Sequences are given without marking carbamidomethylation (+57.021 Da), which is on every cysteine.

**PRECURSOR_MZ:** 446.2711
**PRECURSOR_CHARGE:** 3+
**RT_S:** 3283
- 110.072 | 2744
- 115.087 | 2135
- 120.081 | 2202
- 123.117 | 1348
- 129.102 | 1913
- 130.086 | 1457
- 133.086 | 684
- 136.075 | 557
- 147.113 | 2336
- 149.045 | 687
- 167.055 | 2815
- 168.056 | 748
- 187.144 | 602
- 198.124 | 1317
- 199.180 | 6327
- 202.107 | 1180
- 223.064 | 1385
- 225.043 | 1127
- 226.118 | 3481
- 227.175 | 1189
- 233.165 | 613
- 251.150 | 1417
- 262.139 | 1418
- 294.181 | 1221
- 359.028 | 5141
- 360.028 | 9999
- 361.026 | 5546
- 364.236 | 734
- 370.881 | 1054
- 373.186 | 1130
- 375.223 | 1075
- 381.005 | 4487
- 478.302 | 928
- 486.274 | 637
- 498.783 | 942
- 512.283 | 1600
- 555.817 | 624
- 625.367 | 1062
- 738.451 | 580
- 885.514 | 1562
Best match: LLPQFLLHLDK
Estimated confidence: 99%
Mods: none
Formula: C65H105N15O15
Monoisotopic mass: 1335.7915 Da
Mass error: +0.0 ppm
Share of listed intensity explained: 39%
Backbone bonds with an ion: 8 of 10
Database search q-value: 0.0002
Protein match: Carnosine N-methyltransferase (CARNMT1, Q8N4J0)
Protein positions: 101-111
Measured neutral mass: 1335.791 Da
Order not shown by the fragments: P3-Q4
Peak identities: 199.180 -> a2; 110.072 -> immonium H; 147.113 -> y1; 120.081 -> immonium F; 129.102 -> y1-H2O; 512.283 -> y4; 885.514 -> y7; 130.086 -> y1-NH3; 262.139 -> y2; 227.175 -> b2; 373.186 -> int PQF; 375.223 -> y3; 625.367 -> y5; 370.881 -> y9+++; 498.783 -> y8-NH3++; 364.236 -> int LLH; 486.274 -> int LPQF; 555.817 -> y9++; 738.451 -> y6

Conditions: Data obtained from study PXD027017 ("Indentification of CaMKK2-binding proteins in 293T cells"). The sample comes from Homo sapiens. Affinity pull-down of Flag-tagged CaMKK2 from 293T cells under cystine starvation to identify CaMKK2-binding proteins. Flag-CaMKK2 immunoprecipitate is compared with an empty vector Flag control. Experimental condition: strain: HEK293T; material: cells; genotype: overexpression of Flag-CaMKK2; treatment: pull-down with bait Flag-CaMKK2; extract: anti-Flag immunoprecipitate. The peptides come from proteins digested with trypsin. Fragmentation was carried out by HCD, with Q Exactive as the instrument.